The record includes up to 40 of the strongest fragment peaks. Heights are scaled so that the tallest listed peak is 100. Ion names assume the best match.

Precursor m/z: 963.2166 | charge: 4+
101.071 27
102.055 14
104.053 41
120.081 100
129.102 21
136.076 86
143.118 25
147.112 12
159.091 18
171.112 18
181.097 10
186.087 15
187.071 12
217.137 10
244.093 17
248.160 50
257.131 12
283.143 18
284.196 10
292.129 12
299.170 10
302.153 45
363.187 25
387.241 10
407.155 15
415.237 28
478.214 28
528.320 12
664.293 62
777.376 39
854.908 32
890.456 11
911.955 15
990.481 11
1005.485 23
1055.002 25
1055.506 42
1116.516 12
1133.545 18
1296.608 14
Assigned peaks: 147.112 y1, 248.160 y2, 363.187 y3, 478.214 y4, 664.293 y5, 777.376 y6, 890.456 y7, 1005.485 y8, 1133.545 y9, 1296.608 y10, 171.112 b2, 302.153 b3, 415.237 b4, 528.320 b5, 854.908 b15++, 990.481 b18++, 1055.002 b19++, 129.102 y1-H2O, 1116.516 y9-NH3, 143.118 a2, 387.241 a4, 186.087 int GQ, 187.071 int GE, 244.093 int QD, 292.129 int YQ, 299.170 int LGQ, 407.155 int YQD, 101.071 imm. Q, 102.055 imm. E, 104.053 imm. M, 120.081 imm. F, 136.076 imm. Y, 159.091 imm. W, 1055.506 b19++ isotope
Putative peptide: GLMLLLNDTHHFSNDITGELGQFYQDIIWDDTK
Confidence: confident, 99%
PTMs: none
Theoretical neutral mass: 3848.8356 Da
Explained intensity: 93%
Bond coverage: 17 of 32
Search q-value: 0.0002
Species: Rattus norvegicus
Neutral mass: 3848.837 Da
Residues whose order the peaks leave open: G1-L2, L6-D15, I16-G18, L20-F23

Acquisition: Sampled organism(s): Rattus norvegicus. Conditions of this sample: method: nanoLC-MS/MS, data-dependent acquisition, label-free. Proteins were digested with trypsin.